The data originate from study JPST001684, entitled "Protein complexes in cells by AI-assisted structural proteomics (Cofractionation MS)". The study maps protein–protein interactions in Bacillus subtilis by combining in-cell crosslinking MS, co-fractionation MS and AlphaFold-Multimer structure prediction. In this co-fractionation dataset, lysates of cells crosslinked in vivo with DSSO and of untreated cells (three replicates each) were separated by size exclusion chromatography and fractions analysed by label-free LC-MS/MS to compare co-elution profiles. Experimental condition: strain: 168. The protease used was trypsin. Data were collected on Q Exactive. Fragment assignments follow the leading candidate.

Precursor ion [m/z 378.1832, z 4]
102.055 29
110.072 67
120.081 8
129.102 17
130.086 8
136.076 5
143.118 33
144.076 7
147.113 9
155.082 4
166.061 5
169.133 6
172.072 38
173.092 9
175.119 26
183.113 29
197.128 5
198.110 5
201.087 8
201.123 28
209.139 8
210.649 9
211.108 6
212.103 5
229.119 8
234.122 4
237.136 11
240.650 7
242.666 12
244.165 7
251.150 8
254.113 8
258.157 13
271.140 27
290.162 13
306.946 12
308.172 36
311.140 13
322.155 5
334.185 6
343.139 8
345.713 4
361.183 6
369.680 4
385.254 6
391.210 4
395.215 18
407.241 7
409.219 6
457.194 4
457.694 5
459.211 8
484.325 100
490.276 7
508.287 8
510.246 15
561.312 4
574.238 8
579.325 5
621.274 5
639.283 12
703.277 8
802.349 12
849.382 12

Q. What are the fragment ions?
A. 102.06 = imm E, 110.07 = imm H, 143.12 = a2, 175.12 = y1, 258.16 = y2-64, 290.16 = b6^2+, 308.17 = b3, 311.14 = y7^3+, 322.16 = y2, 343.14 = y5-18^2+, 395.22 = b8-18^2+, 407.24 = b4, 409.22 = int HVTA, 457.19 = y7-18^2+, 457.69 = y7-17^2+, 459.21 = y3, 490.28 = b5-18, 508.29 = b5, 561.31 = b6-18, 574.24 = y4, 579.33 = b6, 639.28 = y5-64, 703.28 = y5, 802.35 = y6

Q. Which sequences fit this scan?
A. GLHVTAEVEDHM[Oxidation]R - very strong, 99%